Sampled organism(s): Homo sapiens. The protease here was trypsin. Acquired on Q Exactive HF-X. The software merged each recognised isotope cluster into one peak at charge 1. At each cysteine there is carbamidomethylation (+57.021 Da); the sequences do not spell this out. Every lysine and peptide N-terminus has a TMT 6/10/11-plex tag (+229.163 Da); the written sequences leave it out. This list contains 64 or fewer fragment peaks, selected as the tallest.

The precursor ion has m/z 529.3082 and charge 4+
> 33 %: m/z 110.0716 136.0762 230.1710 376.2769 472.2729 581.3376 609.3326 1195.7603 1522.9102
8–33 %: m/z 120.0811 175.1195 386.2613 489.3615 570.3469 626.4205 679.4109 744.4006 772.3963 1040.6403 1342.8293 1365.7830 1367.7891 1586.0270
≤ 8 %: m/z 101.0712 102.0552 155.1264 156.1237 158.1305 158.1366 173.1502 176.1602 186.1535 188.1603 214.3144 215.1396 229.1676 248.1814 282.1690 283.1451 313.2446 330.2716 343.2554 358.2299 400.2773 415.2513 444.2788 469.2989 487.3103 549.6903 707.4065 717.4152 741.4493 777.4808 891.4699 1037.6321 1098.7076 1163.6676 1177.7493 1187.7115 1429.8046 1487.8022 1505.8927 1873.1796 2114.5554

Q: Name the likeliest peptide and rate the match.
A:
  QGGHYFPKDHLK - 0.99

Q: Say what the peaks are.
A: 101.0712 [imm. Q] | 110.0716 [imm. H] | 120.0811 [imm. F] | 136.0762 [imm. Y] | 230.1710 [whole tag] | 358.2299 [b1] | 376.2769 [y1] | 415.2513 [b2] | 444.2788 [a3] | 472.2729 [b3] | 489.3615 [y2] | 570.3469 [int. PKD] | 581.3376 [a4] | 609.3326 [b4] | 626.4205 [y3] | 707.4065 [int. PKDH] | 717.4152 [int. FPKD] | 741.4493 [y4] | 744.4006 [a5] | 772.3963 [b5] | 1098.7076 [y5] | 1177.7493 [y6-H2O] | 1195.7603 [y6] | 1342.8293 [y7] | 1505.8927 [y8]